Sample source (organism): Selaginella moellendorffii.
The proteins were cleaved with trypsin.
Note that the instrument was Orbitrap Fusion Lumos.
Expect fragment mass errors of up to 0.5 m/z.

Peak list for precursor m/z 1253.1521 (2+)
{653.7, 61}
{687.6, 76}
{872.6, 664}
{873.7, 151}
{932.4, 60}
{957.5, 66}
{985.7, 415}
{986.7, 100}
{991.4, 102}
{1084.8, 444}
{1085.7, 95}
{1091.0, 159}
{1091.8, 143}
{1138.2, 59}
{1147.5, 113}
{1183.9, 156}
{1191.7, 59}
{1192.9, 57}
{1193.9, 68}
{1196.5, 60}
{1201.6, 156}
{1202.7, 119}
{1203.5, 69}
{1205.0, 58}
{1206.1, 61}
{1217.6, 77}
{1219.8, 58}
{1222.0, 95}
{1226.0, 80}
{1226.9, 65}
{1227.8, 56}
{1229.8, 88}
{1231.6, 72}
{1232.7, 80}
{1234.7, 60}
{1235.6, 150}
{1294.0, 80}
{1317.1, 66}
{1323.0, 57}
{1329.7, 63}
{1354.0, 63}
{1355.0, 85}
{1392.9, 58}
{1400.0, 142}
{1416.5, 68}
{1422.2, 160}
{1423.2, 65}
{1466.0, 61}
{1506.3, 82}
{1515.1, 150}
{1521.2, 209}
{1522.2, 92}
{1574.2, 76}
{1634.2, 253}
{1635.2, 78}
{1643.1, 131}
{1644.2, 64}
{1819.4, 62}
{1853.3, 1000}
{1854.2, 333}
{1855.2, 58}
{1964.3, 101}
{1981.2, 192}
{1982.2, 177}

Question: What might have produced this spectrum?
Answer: VLQAIQPIQDSEVVIGQYEGYR (99%)

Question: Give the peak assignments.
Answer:
- 653.7: b6+
- 687.6: y5+
- 872.6: y7+
- 873.7: y7+ isotope
- 985.7: y8+
- 986.7: y8+ isotope
- 991.4: y17++
- 1084.8: y9+
- 1085.7: y9+ isotope
- 1147.5: y20++
- 1183.9: y10+
- 1193.9: b11+
- 1323.0: b12+
- 1400.0: y12+
- 1422.2: b13+
- 1423.2: b13+ isotope
- 1515.1: y13+
- 1521.2: b14+
- 1522.2: b14+ isotope
- 1634.2: b15+
- 1635.2: b15+ isotope
- 1643.1: y14+
- 1644.2: y14+ isotope
- 1819.4: b17+
- 1853.3: y16+
- 1854.2: y16+ isotope
- 1964.3: b18-H2O+ or y17-NH3+
- 1981.2: y17+

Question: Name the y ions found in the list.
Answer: y5, y7, y8, y9, y10, y12, y13, y14, y16, y17 and y20.

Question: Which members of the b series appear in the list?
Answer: b6, b11, b12, b13, b14, b15 and b17.